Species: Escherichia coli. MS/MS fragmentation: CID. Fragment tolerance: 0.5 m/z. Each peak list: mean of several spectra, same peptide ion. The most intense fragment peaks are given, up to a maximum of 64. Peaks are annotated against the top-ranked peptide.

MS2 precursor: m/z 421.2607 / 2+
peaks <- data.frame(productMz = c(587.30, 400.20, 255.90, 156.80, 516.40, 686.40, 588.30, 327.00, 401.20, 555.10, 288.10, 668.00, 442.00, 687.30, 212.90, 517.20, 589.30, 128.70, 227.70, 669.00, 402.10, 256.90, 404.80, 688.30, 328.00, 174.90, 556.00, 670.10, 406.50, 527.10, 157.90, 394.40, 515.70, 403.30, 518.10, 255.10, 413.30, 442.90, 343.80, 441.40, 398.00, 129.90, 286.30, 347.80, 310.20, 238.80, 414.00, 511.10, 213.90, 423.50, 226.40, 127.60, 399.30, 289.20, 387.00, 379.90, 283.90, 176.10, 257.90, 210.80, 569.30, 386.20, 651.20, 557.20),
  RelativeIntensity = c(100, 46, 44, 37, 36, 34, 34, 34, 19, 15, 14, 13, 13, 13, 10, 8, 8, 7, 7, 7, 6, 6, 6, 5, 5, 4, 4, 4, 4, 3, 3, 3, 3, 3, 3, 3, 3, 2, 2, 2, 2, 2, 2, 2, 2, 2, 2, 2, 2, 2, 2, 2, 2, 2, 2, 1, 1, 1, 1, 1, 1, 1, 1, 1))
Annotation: 288.10 (y2), 401.20 (y3), 516.40 (y4), 587.30 (y5), 686.40 (y6), 343.80 (y6++), 255.10 (b2), 402.10 (y3 isotope), 588.30 (y5 isotope), 687.30 (y6 isotope)
Best candidate: [+42.0106]-LVADLIR
Confidence: 0.99
Modifications: acetylation on the N-terminus; Formula: C38H68N10O11; Explained intensity: 43%; Order taken from the database: I6-R7